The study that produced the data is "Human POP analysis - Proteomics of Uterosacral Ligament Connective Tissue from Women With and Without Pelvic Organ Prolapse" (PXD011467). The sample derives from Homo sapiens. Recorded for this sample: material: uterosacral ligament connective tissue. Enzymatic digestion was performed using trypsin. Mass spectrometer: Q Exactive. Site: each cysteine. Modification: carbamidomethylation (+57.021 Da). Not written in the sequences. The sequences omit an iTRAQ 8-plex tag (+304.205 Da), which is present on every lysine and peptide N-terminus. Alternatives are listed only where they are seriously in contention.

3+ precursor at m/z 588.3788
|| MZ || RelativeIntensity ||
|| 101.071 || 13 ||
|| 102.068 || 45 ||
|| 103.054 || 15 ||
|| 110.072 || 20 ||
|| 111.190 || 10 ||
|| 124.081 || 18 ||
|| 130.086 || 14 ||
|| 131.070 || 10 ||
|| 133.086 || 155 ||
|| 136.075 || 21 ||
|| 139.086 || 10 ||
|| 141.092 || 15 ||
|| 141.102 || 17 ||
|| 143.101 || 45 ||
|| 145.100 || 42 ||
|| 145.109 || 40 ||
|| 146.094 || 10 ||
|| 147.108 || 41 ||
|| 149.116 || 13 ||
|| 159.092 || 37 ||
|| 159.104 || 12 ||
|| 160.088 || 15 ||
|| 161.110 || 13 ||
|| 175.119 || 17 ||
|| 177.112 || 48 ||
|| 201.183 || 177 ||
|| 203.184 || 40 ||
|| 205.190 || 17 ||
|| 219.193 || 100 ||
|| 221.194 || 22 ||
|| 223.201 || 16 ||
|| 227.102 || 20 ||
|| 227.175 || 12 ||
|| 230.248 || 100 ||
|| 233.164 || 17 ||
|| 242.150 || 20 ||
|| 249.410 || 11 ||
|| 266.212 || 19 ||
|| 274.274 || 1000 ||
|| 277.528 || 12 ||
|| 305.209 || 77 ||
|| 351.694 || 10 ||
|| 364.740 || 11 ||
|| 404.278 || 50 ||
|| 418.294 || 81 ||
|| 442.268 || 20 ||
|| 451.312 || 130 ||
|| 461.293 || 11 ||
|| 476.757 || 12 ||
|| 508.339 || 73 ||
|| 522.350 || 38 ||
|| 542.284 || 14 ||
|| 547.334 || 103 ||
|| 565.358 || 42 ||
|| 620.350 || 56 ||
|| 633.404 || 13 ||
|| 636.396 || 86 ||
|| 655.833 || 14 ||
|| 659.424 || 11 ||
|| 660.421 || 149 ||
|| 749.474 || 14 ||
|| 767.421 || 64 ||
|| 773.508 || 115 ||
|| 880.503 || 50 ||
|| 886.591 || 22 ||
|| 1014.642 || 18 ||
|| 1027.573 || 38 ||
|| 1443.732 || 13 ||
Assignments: 451.312 [y1 +K] | 565.358 [y2 +N] | 636.396 [y3 +A] | 749.474 [y4 +I] | 418.294 [b1 +L] | 547.334 [b2 +E] | 660.421 [b3 +L] | 773.508 [b4 +L] | 886.591 [b5 +L] | 1014.642 [b6 +Q] | 101.071 [immonium Q] | 305.209 [whole tag]
Likeliest peptide: LELLLQIANK
How sure: 99%
Chemical formula: C67[13C]14H143N19[15N]2O21; Monoisotopic mass: 1762.1178 Da; Precursor error: -1.8 ppm; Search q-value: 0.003; Protein's organism: Homo sapiens; Neutral mass: 1762.115 Da; Order not shown by the fragments: none